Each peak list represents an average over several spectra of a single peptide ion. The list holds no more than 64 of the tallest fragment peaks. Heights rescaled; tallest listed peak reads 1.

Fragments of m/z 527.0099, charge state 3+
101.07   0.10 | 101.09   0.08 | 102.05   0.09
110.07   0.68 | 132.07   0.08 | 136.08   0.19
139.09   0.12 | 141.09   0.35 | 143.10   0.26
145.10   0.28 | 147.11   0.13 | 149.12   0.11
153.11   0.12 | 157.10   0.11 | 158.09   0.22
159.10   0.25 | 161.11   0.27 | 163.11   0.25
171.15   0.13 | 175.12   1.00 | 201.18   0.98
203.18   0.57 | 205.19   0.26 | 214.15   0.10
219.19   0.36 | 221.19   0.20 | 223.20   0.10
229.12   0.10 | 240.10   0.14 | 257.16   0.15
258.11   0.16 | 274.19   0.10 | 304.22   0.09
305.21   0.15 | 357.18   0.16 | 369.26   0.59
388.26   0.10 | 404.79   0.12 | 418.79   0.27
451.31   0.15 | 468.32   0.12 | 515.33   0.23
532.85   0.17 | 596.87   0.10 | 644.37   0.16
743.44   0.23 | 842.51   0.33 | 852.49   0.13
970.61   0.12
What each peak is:
mz,ion
175.12,y1
369.26,b1++
842.51,y7
418.79,b2++
515.33,y4
743.44,y6
158.09,y1-NH3
532.85,b4++
644.37,y5
357.18,VEQ internal
305.21,tag ion
257.16,y2-NH3
468.32,b3++
274.19,y2
101.07,Imm-Q
596.87,b5++
102.05,Imm-E
What it could be:
- [+304.2054]-K[+304.2054]VVEQLVR | near certain, 99%
Modified residues: an iTRAQ 8-plex tag on the N-terminus and an iTRAQ 8-plex tag on K1
Chemical formula: C57[13C]14H127N19[15N]2O18
Calculated monoisotopic mass: 1578.0078 Da
Matched intensity: 37%
Bonds covered: 7 of 7
Species: Arabidopsis thaliana
Order taken from the database: none

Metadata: Sample organism: Arabidopsis thaliana. Ion dissociation was performed by HCD.